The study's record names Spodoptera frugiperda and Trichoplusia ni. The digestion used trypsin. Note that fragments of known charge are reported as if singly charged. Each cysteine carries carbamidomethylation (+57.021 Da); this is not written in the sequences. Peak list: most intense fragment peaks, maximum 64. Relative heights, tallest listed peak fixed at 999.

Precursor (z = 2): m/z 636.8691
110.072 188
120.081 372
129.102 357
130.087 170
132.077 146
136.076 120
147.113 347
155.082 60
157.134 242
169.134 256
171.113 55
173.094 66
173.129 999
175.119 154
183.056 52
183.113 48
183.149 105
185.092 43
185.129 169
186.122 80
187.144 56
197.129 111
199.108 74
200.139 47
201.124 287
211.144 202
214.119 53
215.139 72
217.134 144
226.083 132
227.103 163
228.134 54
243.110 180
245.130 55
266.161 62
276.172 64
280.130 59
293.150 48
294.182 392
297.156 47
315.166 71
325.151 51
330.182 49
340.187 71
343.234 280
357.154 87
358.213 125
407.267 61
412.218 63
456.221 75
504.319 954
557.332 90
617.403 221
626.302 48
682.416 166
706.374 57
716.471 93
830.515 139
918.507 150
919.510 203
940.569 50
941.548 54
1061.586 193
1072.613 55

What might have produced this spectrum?
SLNQNVLPLFK (prob. 99%)

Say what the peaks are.
173.129 a2, 504.319 y4, 294.182 y2, 120.081 imm. F, 129.102 y1-H2O, 147.113 y1, 201.124 b2, 617.403 y5, 211.144 LP internal, 243.110 NQ internal, 130.087 y1-NH3, 830.515 y7, 358.213 PLF internal, 183.149 LP-CO internal, 716.471 y6, 357.154 NQN internal, 186.122 NV-CO internal, 456.221 NQNV internal, 315.166 b3, 276.172 y2-H2O, 407.267 y3, 1072.613 y9, 941.548 y8-NH3, 228.134 LN internal, 214.119 NV internal, 183.113 b2-H2O, 200.139 LN-CO internal, 297.156 b3-H2O

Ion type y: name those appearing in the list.
y1, y2, y3, y4, y5, y6, y7 and y9.

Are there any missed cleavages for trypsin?
Missed cleavages: none.